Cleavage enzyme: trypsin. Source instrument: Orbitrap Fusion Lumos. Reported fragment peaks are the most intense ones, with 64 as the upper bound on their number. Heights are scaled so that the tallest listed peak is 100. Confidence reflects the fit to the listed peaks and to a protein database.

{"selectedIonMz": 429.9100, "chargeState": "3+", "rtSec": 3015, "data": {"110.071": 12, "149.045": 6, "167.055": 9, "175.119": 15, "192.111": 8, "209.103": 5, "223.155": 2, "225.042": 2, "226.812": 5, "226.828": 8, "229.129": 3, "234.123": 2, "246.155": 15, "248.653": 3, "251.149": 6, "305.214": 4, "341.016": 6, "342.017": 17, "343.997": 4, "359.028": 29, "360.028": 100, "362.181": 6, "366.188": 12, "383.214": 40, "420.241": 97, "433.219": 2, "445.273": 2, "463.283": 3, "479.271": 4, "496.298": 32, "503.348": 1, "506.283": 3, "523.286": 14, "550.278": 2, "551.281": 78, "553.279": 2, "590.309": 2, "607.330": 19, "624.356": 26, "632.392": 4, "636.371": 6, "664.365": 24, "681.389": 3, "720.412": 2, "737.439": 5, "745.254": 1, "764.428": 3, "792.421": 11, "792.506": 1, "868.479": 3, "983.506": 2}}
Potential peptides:
  [+304.2071]-DMLQIHAR | 99%
PTMs: a TMTpro tag on the N-terminus
Precursor mass error: -0.6 ppm
Share of listed intensity explained: 67%
Bonds covered: 7 of 7
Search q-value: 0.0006
Precursor neutral mass: 1286.708 Da
Ion assignments: 175.119 = y1, 246.155 = y2, 383.214 = y3, 192.111 = y3(2+), 496.298 = y4, 248.653 = y4(2+), 624.356 = y5, 737.439 = y6, 868.479 = y7, 420.241 = b1, 551.281 = b2, 664.365 = b3, 792.421 = b4, 229.129 = y2-NH3, 366.188 = y3-NH3, 479.271 = y4-NH3, 607.330 = y5-NH3, 720.412 = y6-NH3, 523.286 = a2, 636.371 = a3, 764.428 = a4, 209.103 = int HA, 223.155 = int IH-CO, 251.149 = int IH, 110.071 = imm. H, 305.214 = cleaved tag